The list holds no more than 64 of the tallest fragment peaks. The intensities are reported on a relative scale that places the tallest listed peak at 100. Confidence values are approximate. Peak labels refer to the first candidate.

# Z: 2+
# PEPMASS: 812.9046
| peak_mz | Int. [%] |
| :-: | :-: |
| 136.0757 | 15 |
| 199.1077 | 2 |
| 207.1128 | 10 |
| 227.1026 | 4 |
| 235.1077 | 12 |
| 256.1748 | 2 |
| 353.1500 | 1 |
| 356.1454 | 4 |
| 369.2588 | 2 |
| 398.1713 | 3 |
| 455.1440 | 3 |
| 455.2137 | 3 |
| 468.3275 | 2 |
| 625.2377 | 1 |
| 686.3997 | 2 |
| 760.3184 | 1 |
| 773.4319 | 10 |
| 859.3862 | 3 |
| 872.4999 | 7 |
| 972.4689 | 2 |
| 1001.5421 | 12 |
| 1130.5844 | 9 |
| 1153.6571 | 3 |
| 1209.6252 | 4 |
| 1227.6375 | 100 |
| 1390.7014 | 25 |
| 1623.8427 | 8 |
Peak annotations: 256.17 [y2], 369.26 [y3], 468.33 [y4], 686.40 [y6], 773.43 [y7], 872.50 [y8], 1001.54 [y9], 1130.58 [y10], 1227.64 [y11], 1390.70 [y12], 235.11 [b2], 398.17 [b3], 1209.63 [y11-H2O], 207.11 [a2], 199.11 [int PE-CO], 227.10 [int PE], 356.15 [int PEE], 455.21 [int PEEV], 136.08 [imm(Y)]
Possible peptides:
1) SFYPEEVSSMVLTK(+8) [confident]
Modifications: a heavy SILAC label on K14; Monoisotopic mass: 1623.7946 Da; Precursor error: +0.1 ppm; Bonds covered: 10 of 13; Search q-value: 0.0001; Source protein: Heat shock cognate 71 kDa protein (HSPA8, P11142); Taxon: Homo sapiens

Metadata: In terms of species, the sample is from Homo sapiens. Experimental condition: strain: Jurkat T cells with heavy-labelled Raji B cells; material: PD-1-OST affinity-purified complexes from cell lysate; extract: Strep-Tactin affinity purification. Digested with trypsin. Mass spectrometer used: Orbitrap Fusion Lumos. Processing: isotope clusters collapsed and converted to charge 1; other peaks left as measured.